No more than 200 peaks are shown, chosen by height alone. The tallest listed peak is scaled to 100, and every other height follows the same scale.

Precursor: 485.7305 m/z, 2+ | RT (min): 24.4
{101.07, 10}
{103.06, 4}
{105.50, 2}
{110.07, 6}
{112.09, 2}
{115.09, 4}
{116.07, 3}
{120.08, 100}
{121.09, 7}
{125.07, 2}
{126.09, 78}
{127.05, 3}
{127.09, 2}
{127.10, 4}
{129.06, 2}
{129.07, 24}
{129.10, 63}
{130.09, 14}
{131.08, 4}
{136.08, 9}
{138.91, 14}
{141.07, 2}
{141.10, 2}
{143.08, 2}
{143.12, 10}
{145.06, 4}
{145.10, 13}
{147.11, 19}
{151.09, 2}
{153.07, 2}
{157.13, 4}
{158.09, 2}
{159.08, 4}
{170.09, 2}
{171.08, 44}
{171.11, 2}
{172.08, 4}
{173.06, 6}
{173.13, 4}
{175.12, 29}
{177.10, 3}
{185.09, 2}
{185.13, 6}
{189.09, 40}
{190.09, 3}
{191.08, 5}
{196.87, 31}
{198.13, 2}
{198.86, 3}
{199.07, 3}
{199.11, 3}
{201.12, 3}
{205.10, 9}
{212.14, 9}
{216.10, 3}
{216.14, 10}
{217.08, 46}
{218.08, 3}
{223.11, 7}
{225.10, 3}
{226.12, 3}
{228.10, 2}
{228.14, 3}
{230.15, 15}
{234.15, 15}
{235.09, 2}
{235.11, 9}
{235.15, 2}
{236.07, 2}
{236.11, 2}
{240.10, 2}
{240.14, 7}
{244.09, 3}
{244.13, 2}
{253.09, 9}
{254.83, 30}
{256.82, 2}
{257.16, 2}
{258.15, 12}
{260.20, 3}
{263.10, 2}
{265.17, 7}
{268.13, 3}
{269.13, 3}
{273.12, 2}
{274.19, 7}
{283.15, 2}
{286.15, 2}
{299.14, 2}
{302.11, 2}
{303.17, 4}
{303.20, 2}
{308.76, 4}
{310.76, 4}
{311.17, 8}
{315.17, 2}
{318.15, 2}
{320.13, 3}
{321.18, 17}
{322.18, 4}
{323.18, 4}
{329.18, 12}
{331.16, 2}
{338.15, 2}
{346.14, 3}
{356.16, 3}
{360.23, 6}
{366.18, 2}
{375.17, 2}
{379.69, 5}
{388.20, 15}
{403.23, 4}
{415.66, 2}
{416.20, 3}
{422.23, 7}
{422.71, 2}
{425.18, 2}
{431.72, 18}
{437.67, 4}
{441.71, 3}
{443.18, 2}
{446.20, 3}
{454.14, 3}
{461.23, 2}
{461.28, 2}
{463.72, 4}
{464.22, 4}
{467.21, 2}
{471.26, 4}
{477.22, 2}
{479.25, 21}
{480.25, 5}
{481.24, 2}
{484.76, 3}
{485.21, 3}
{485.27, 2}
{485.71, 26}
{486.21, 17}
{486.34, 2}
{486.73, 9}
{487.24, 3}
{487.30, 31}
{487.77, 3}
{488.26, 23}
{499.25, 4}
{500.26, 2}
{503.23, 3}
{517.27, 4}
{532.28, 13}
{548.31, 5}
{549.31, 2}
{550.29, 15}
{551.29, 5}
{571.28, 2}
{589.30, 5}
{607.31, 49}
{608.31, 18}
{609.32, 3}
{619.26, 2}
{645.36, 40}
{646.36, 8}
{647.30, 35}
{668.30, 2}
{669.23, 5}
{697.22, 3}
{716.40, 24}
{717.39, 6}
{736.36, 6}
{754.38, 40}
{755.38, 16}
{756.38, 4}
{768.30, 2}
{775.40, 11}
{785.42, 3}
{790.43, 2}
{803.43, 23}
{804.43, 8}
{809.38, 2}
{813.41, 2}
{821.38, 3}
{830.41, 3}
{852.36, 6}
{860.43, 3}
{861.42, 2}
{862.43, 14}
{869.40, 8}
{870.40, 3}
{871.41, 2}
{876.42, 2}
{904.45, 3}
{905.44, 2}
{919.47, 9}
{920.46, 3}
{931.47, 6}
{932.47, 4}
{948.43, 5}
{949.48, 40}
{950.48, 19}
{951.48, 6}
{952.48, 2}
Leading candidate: TDFGAGTSSK (confidence 0.99)
Modified residues: none
Theoretical neutral mass: 969.4403 Da
Share of listed intensity explained: 34%
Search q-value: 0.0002
Protein: Glycerol-3-phosphate dehydrogenase (GUT2, A0A1D8PMP1)
Location: 99-108
Species: Candida albicans
Observed mass: 969.446 Da
What each peak is:
147.11,y1
234.15,y2
321.18,y3
422.23,y4
479.25,y5
550.29,y6
607.31,y7
754.38,y8
869.40,y9
217.08,b2
129.10,y1-H2O
130.09,y1-NH3
216.14,y2-H2O
303.17,y3-H2O
532.28,y6-H2O
589.30,y7-H2O
736.36,y8-H2O
199.07,b2-H2O
346.14,b3-H2O
189.09,a2
477.22,prec-NH3(2+)
320.13,int DFG
120.08,imm(F)
121.09,imm(F) 13C
190.09,a2 13C
218.08,b2 13C
235.15,y2 13C
322.18,y3 13C
480.25,y5 13C
551.29,y6 13C
608.31,y7 13C
609.32,y7 13C2
755.38,y8 13C
756.38,y8 13C2
870.40,y9 13C
871.41,y9 13C2

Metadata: This one is from Candida albicans. The sample: material: isolated mitochondria; extract: FASP trypsin digest. Cleaved with trypsin. Spectra were acquired by HCD fragmentation; the instrument was LTQ Orbitrap Elite.